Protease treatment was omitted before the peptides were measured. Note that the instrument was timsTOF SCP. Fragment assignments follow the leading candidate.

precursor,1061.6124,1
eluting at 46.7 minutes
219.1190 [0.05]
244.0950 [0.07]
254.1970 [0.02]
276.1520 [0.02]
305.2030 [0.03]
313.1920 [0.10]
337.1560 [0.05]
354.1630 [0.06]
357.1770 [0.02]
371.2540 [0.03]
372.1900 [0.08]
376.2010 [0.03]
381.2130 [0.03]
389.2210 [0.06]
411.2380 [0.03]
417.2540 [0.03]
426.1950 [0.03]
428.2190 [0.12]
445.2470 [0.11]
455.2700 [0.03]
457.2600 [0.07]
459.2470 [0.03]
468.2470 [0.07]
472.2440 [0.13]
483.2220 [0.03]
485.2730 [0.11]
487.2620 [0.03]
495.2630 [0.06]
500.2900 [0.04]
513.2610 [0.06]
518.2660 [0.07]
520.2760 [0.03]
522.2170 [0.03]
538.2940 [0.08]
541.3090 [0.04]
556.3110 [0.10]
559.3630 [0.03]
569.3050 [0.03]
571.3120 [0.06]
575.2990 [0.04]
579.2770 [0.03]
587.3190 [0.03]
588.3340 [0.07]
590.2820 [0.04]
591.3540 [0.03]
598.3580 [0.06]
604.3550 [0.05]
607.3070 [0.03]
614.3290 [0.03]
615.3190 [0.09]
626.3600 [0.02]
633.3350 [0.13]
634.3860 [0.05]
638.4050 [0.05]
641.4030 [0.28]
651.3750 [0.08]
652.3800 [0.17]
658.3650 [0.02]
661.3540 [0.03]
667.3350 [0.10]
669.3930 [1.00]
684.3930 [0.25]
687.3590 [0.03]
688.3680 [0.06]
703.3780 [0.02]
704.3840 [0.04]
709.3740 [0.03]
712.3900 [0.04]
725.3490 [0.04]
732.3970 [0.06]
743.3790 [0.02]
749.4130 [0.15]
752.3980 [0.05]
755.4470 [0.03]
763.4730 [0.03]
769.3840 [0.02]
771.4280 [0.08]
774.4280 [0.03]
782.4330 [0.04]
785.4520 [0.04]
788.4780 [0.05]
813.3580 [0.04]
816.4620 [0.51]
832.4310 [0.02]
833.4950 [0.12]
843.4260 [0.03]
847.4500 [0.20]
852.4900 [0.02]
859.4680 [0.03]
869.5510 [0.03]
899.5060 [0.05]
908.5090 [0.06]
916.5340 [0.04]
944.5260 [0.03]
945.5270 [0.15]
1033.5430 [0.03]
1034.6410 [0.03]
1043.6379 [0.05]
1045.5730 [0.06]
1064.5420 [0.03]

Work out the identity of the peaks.
y5 (634.3860), y6 +D (749.4130), b3 +AIQ (313.1920), b4 +D (428.2190), b5 +K (556.3110), b6 +L (669.3930), b7 +F (816.4620), b8 +Q (944.5260), y6-NH3 (732.3970), y7-H2O (859.4680), b5-H2O (538.2940), b6-H2O (651.3750), b6-NH3 (652.3800), a6 (641.4030), a7 (788.4780), a8 (916.5340), int IQD (357.1770), int QDK (372.1900), int LFQ (389.2210), int IQDK (485.2730)

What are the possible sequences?
1. AIQDKLFQV | 99%

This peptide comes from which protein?
MICOS complex subunit MIC25 (CHCHD6, Q9BRQ6), residues 96 to 104.

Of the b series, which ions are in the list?
b3, b4, b5, b6, b7 and b8.

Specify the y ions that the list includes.
y5 and y6.

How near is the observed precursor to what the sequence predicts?
Theoretical m/z = 1061.5990, thus error = +12.6 ppm.